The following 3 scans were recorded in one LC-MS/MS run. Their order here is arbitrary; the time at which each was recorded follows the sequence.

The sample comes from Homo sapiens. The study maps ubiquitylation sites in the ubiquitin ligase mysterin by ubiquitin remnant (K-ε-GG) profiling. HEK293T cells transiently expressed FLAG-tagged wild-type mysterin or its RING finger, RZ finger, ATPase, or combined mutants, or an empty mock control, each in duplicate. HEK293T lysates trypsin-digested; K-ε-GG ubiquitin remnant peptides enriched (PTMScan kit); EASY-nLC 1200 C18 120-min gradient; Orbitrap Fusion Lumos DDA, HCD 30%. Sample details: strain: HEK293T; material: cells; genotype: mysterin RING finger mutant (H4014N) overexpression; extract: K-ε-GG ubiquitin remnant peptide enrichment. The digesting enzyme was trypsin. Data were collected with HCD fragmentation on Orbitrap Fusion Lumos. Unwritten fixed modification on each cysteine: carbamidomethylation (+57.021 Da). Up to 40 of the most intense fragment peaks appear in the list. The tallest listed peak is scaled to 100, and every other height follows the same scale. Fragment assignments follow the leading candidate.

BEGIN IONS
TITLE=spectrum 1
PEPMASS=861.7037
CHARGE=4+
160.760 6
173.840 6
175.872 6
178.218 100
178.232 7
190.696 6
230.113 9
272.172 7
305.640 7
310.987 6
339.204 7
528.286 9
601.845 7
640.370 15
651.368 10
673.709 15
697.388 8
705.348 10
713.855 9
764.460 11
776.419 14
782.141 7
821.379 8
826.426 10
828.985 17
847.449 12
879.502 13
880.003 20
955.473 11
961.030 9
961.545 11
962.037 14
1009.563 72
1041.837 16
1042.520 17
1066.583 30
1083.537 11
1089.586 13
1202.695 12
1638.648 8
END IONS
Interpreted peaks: y(6) = 776.419 | y(7) +A = 847.449 | y(8) +K(gg) = 1089.586 | y(9) +L = 1202.695 | y(9)^2+ = 601.845 | y(10)^2+ +V = 651.368 | y(12)^2+ +LL = 764.460 | y(13)^2+ +E = 828.985 | y(14)^2+ +T = 879.502 | y(15)^2+ +Y = 961.030 | y(16)^2+ +P = 1009.563 | y(17)^2+ +N = 1066.583 | b(6) = 640.370 | b(7) +G = 697.388 | b(8) +E = 826.426 | b(9) +E = 955.473 | b(10) +Q = 1083.537 | int. QT = 230.113 | int. PLQ = 339.204 | y(14)^2+ M+1 = 880.003
Candidates:
1. SPLQTIGEEQTQNPYTELLVLK(gg)AHHDIVR - 99%
RT: 81.4 min

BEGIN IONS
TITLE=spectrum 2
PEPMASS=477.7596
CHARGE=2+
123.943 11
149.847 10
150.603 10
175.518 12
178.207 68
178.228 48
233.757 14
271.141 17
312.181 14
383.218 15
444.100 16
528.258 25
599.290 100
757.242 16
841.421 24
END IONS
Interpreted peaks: y(2) +HR = 312.181 | y(4) +SE = 528.258 | y(5) +A = 599.290 | y(6) +K(gg) = 841.421
Candidates:
1. LK(gg)ASEHR - 99%
RT: 17.3 min

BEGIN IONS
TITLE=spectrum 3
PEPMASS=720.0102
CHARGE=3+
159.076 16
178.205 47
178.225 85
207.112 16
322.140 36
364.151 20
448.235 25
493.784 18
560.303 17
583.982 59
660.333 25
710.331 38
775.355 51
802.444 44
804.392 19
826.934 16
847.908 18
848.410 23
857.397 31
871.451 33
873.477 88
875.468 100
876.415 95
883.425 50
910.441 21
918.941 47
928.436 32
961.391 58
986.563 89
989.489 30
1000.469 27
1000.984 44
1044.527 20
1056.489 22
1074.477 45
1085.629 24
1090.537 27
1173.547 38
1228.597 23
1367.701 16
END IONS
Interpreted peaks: y(3) +CLR = 448.235 | y(5) +FD = 710.331 | y(6) +F = 857.397 | y(7) +A = 928.436 | y(8) +Q = 1056.489 | y(10) +AT = 1228.597 | y(12)^2+ +K(gg)H = 804.392 | y(13)^2+ +S = 847.908 | y(14)^2+ +A = 883.425 | y(15)^2+ +A = 918.941 | y(16)^2+ +Y = 1000.469 | b(2) +SA = 159.076 | b(3) +Y = 322.140 | y(13)^2+ M+1 = 848.410
Candidates:
1. SAYAASK(gg)HATQAFFDCLR - 99%
RT: 65.4 min